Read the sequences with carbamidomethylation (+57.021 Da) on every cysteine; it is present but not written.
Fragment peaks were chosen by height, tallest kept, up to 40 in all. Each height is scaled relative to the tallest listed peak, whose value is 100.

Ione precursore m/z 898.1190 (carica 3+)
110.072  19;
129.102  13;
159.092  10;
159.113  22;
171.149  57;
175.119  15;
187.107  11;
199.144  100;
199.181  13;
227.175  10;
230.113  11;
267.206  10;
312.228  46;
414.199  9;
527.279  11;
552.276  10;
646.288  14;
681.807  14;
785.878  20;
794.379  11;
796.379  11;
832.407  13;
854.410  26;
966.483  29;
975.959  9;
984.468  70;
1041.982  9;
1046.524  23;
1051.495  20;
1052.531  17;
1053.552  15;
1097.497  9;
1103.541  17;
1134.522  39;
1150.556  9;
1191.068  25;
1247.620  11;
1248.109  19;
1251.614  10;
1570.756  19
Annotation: immonium H 110.072, SV-CO internal 159.113, a2 171.149, y1 175.119, SV internal 187.107, b2 199.144, IL-CO internal 199.181, IL internal 227.175, b3 312.228, LGQD internal 414.199, y9++ 552.276, y14++ 785.878, y21+++ 794.379, y6 796.379, y15++ 854.410, y8 966.483, y17-NH3++ 975.959, y17++ 984.468, y18++ 1041.982, y19-NH3++ 1097.497, y9 1103.541, y20++ 1134.522, y21++ 1191.068, y14 1570.756
Possible peptides:
  VVILGQDPYHGPNQAHGLCFSVQR: fairly high, 90%
Mods: only the fixed ones
Formula: C119H182N36O34S
Cleavages seen: 11 of 23
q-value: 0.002
From protein: Uracil-DNA glycosylase (UNG, P13051)
Position in protein: 148-171

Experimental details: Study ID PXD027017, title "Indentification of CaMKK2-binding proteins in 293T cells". Organism of origin: Homo sapiens. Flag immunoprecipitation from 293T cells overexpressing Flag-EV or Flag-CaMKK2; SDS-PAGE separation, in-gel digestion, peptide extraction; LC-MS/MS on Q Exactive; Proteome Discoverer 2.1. The sample: strain: HEK293T; material: cells; genotype: Flag empty vector; treatment: pull-down control (Flag empty vector); extract: anti-Flag immunoprecipitate. The protease here was trypsin. Fragmentation by HCD; spectra measured on Q Exactive.